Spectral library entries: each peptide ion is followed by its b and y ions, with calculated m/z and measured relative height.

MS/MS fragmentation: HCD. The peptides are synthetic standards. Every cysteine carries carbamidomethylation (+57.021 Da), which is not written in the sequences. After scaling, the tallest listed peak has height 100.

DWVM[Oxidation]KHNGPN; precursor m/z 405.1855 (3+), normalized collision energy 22
(133.06,14) [y1]
(302.11,22) [b2]
(407.19,10) [y7 2+]
(407.19,10) [b6 2+]
(456.72,100) [y8 2+]
(492.72,12) [b8 2+]
(541.25,8) [b9 2+]
(549.76,7) [y9 2+]

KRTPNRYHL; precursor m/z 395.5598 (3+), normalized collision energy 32
(132.10,62) [y1]
(269.16,19) [y2]
(285.20,13) [b2]
(351.69,5) [y5 2+]
(377.23,64) [b6 2+]
(432.22,10) [y3]
(458.76,30) [b7 2+]
(527.29,100) [b8 2+]
(528.79,11) [y8 2+]
(588.33,7) [y4]
(597.35,11) [b5]
(799.42,7) [y6]
(916.51,10) [b7]

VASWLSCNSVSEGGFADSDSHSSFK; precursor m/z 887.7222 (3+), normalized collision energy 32
(147.11,31) [y1]
(171.11,75) [b2]
(258.14,47) [b3]
(294.18,18) [y2]
(346.67,8) [y6 2+]
(381.21,17) [y3]
(444.22,23) [b4]
(447.70,10) [y8 2+]
(468.25,61) [y4]
(540.73,22) [y10 2+]
(557.31,16) [b5]
(605.30,23) [y5]
(614.27,16) [y11 2+]
(671.29,27) [y13 2+]
(692.34,55) [y6]
(735.81,13) [y14 2+]
(807.36,28) [y7]
(828.86,10) [y16 2+]
(894.40,79) [y8]
(929.40,16) [y18 2+]
(1009.41,100) [y19 2+]
(1009.42,100) [y9]
(1052.93,54) [y20 2+]
(1080.46,86) [y10]
(1104.51,17) [b10]
(1109.47,33) [y21 2+]
(1202.51,13) [y22 2+]
(1227.53,27) [y11]
(1246.03,10) [y23 2+]
(1284.55,35) [y12]
(1341.57,84) [y13]
(1470.61,22) [y14]
(1557.65,85) [y15]
(1656.71,14) [y16]

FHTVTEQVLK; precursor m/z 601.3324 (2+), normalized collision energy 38
(147.11,55) [y1]
(260.20,31) [y2]
(285.13,100) [b2]
(358.17,3) [b6 2+]
(359.27,14) [y3]
(386.18,14) [b3]
(485.25,5) [b4]
(487.32,8) [y4]
(527.80,5) [y9 2+]
(586.30,5) [b5]
(616.37,3) [y5]
(715.34,6) [b6]
(717.41,9) [y6]
(816.48,9) [y7]
(843.40,10) [b7]
(917.53,24) [y8]
(942.47,5) [b8]

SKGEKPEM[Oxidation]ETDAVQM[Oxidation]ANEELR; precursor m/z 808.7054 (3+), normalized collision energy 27
(175.12,13) [y1]
(216.13,15) [b2]
(288.20,10) [y2]
(402.20,7) [b4]
(417.25,9) [y3]
(439.71,3) [y7 2+]
(503.73,21) [y8 2+]
(516.74,4) [b9 2+]
(530.29,14) [b5]
(546.29,6) [y4]
(553.27,8) [y9 2+]
(567.26,9) [b10 2+]
(624.77,25) [b11 2+]
(646.30,13) [y11 2+]
(660.29,56) [b12 2+]
(709.83,52) [b13 2+]
(731.37,43) [y6]
(773.86,25) [b14 2+]
(847.37,13) [b15 2+]
(878.40,39) [y7]
(882.89,4) [b16 2+]
(947.91,7) [y16 2+]
(1004.44,6) [b18 2+]
(1006.46,100) [y8]
(1104.99,7) [y19 2+]
(1176.57,6) [y10]
(1248.54,5) [b11]
(1319.58,6) [b12]
(1418.65,10) [b13]

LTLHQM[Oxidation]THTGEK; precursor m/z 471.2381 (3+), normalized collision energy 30
(147.11,37) [y1]
(215.14,40) [b2]
(333.18,14) [y3]
(434.22,34) [y4]
(474.22,9) [y8 2+]
(542.75,100) [y9 2+]
(599.29,67) [y10 2+]
(649.81,62) [y11 2+]
(672.33,9) [y6]
(819.37,9) [y7]
(947.43,15) [y8]

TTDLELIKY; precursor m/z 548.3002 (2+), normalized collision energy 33
(182.08,50) [y1]
(203.10,38) [b2]
(310.18,100) [y2]
(318.13,27) [b3]
(423.26,19) [y3]
(431.21,6) [b4]
(536.34,17) [y4]
(560.26,12) [b5]
(665.39,19) [y5]
(673.34,9) [b6]
(778.47,22) [y6]
(893.50,56) [y7]
(994.55,12) [y8]

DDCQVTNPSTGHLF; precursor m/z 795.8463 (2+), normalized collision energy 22
(166.09,3) [y1]
(231.06,3) [b2]
(279.17,2) [y2]
(391.09,17) [b3]
(416.23,2) [y3]
(473.25,11) [y4]
(519.15,34) [b4]
(574.30,6) [y5]
(600.80,3) [y11 2+]
(618.22,55) [b5]
(656.76,2) [b12 2+]
(661.33,4) [y6]
(680.82,19) [y12 2+]
(713.31,9) [b13 2+]
(719.27,17) [b6]
(758.38,100) [y7]
(833.31,17) [b7]
(872.43,38) [y8]
(930.36,1) [b8]
(973.47,83) [y9]
(1017.39,2) [b9]
(1072.54,28) [y10]
(1118.44,2) [b10]
(1200.60,9) [y11]

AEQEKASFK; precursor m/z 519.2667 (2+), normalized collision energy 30
(147.11,100) [y1]
(201.09,77) [b2]
(329.15,12) [b3]
(419.23,49) [y7 2+]
(452.25,21) [y4]
(458.19,18) [b4]
(483.75,55) [y8 2+]
(580.35,18) [y5]
(709.39,59) [y6]
(837.45,81) [y7]

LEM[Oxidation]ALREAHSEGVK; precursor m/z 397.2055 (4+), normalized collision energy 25
(147.11,19) [y1]
(243.13,12) [y7 3+]
(243.13,12) [b2]
(303.20,9) [y3]
(328.67,3) [y6 2+]
(364.19,14) [y7 2+]
(375.87,2) [y10 3+]
(399.55,9) [y11 3+]
(428.71,3) [y8 2+]
(432.25,3) [y4]
(447.55,3) [b12 3+]
(448.56,67) [y12 3+]
(465.74,7) [b8 2+]
(491.58,100) [y13 3+]
(506.76,3) [y9 2+]
(519.28,21) [y5]
(563.30,9) [y10 2+]
(598.82,31) [y11 2+]
(656.34,8) [y6]
(670.82,8) [b12 2+]

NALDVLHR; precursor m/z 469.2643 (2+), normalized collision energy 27
(175.12,23) [y1]
(186.09,53) [b2]
(299.17,22) [b3]
(312.18,15) [y2]
(320.18,4) [y5 2+]
(376.72,19) [y6 2+]
(412.24,15) [y7 2+]
(414.20,13) [b4]
(425.26,24) [y3]
(513.27,4) [b5]
(524.33,33) [y4]
(626.35,5) [b6]
(639.36,100) [y5]
(752.44,60) [y6]

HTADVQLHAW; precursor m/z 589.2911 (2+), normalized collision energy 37
(205.10,100) [y1]
(239.11,76) [b2]
(276.13,25) [y2]
(326.66,8) [b6 2+]
(413.19,45) [y3]
(425.18,22) [b4]
(451.73,21) [b8 2+]
(487.25,10) [b9 2+]
(524.25,30) [b5]
(526.28,9) [y4]
(652.30,69) [b6]
(765.39,80) [b7]
(939.47,13) [y8]
(1040.52,12) [y9]

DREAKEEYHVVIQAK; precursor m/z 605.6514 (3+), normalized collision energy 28
(147.11,34) [y1]
(218.15,20) [y2]
(272.14,3) [b2]
(346.21,7) [y3]
(365.18,3) [b6 2+]
(397.75,36) [y7 2+]
(401.18,3) [b3]
(429.70,7) [b7 2+]
(459.29,11) [y4]
(472.22,7) [b4]
(479.28,33) [y8 2+]
(511.23,10) [b8 2+]
(543.80,8) [y9 2+]
(558.36,42) [y5]
(579.76,100) [b9 2+]
(600.31,59) [b5]
(608.32,4) [y10 2+]
(629.30,68) [b10 2+]
(657.43,52) [y6]
(678.83,37) [b11 2+]
(707.89,4) [y12 2+]
(729.35,9) [b6]
(735.37,29) [b12 2+]
(794.49,13) [y7]
(799.40,28) [b13 2+]
(834.92,23) [b14 2+]
(858.40,21) [b7]
(1021.46,8) [b8]

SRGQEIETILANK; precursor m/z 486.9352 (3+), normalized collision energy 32
(147.11,31) [y1]
(261.16,24) [y2]
(279.64,8) [b5 2+]
(332.19,25) [y3]
(429.22,17) [b4]
(445.28,42) [y4]
(451.22,3) [b8 2+]
(558.26,100) [b5]
(558.36,13) [y5]
(608.33,5) [y11 2+]
(659.41,29) [y6]
(671.35,23) [b6]
(686.38,14) [y12 2+]
(788.45,30) [y7]
(800.39,10) [b7]
(901.44,6) [b8]
(1014.52,5) [b9]